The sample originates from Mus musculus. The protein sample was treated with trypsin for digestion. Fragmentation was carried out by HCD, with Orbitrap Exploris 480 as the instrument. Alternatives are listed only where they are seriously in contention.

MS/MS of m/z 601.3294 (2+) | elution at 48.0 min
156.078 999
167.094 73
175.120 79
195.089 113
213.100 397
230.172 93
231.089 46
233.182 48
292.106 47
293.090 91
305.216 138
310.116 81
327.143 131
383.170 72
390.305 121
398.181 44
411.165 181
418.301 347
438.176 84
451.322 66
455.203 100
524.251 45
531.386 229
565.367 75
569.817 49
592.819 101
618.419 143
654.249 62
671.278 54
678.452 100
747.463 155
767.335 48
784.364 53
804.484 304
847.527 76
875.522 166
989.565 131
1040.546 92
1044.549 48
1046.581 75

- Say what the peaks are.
  - y1, 156.078
- y2, 213.100
- y3, 327.143
- y4, 398.181
- y5, 455.203
- y7, 671.278
- y8, 784.364
- b1, 418.301
- b2, 531.386
- b3, 618.419
- b4, 747.463
- b5, 804.484
- b6, 875.522
- b7, 989.565
- b8, 1046.581
- y2-H2O, 195.089
- y3-NH3, 310.116
- y5-NH3, 438.176
- y7-NH3, 654.249
- y8-NH3, 767.335
- a1, 390.305
- a6, 847.527
- parent-NH3²⁺, 592.819
- tag ion, 305.216

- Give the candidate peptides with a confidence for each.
  (+304.21)-ILSEGANGH - 0.90

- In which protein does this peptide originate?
  JNK1/MAPK8-associated membrane protein (Jkamp, Q8BI36), residues 303 to 311.

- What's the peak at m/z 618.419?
  That peak, m/z 618.419, is b3: the first 3 residues (ILS), charge 1+.